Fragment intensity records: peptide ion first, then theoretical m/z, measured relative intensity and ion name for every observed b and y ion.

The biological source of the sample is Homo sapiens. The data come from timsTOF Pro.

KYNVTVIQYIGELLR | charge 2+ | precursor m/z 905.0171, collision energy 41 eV
530.330 | 71% y4; 587.351 | 59% y5; 705.393 | 100% b6; 818.477 | 78% b7; 863.499 | 48% y7
991.557 | 52% y8; 1104.641 | 35% y9; 1203.710 | 70% y10; 1304.757 | 29% y11

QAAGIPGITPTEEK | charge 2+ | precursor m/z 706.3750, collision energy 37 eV
405.198 | 44% y3; 603.298 | 100% y5; 704.346 | 29% y6; 708.404 | 71% b8; 971.504 | 41% y9
1141.610 | 23% y11

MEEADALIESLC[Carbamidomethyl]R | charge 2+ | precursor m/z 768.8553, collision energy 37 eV
390.133 | 100% b3; 535.266 | 86% y4; 576.197 | 57% b5; 647.234 | 46% b6; 664.308 | 49% y5
760.318 | 46% b7; 777.392 | 41% y6; 873.402 | 41% b8; 890.476 | 44% y7; 961.514 | 41% y8
1076.541 | 26% y9; 1147.578 | 6% y10; 1276.620 | 45% y11

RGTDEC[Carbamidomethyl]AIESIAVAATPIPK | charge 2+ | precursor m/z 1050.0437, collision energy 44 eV
244.166 | 92% y2; 430.204 | 51% b4; 454.302 | 100% y4; 555.350 | 98% y5; 559.247 | 67% b5
626.387 | 88% y6; 867.530 | 91% y9; 903.399 | 76% b8; 1032.442 | 90% b9; 1119.474 | 52% b10

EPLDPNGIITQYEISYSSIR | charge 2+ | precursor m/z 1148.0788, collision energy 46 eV
455.214 | 86% b4; 712.362 | 90% y6; 825.446 | 43% y7; 836.415 | 100% b8; 1117.552 | 36% y9
1245.611 | 68% y10; 1346.659 | 45% y11

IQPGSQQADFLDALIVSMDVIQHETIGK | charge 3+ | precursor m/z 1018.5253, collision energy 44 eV
204.134 | 64% y2; 418.266 | 74% y4; 611.315 | 100% b6; 684.367 | 80% y6; 728.877 | 69% y13²⁺
739.373 | 48% b7; 812.426 | 43% y7; 877.479 | 83% y16²⁺; 1139.605 | 12% y10; 1158.101 | 76% y21²⁺
1270.646 | 59% y11; 1329.676 | 72% y24²⁺; 1406.713 | 19% y26²⁺

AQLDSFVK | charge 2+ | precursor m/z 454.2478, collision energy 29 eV
200.103 | 71% b2; 246.181 | 78% y2; 393.250 | 43% y3; 428.214 | 34% b4; 480.282 | 67% y4
595.309 | 48% y5; 708.393 | 100% y6; 761.383 | 43% b7

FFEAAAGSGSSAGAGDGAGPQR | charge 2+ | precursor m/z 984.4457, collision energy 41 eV
400.230 | 72% y3; 424.187 | 37% b3; 457.252 | 90% y4; 495.224 | 46% b4; 566.261 | 100% b5
585.310 | 86% y6; 637.298 | 85% b6; 694.320 | 38% b7; 700.337 | 75% y7; 757.359 | 61% y8
781.352 | 64% b8; 828.396 | 67% y9; 838.373 | 74% b9; 885.417 | 55% y10; 925.405 | 35% b10
956.454 | 75% y11; 1012.437 | 41% b11; 1043.486 | 23% y12; 1083.474 | 50% b12; 1130.518 | 87% y13
1187.540 | 55% y14; 1274.572 | 35% y15; 1331.594 | 45% y16; 1402.631 | 41% y17; 1473.668 | 39% y18
1511.640 | 54% b18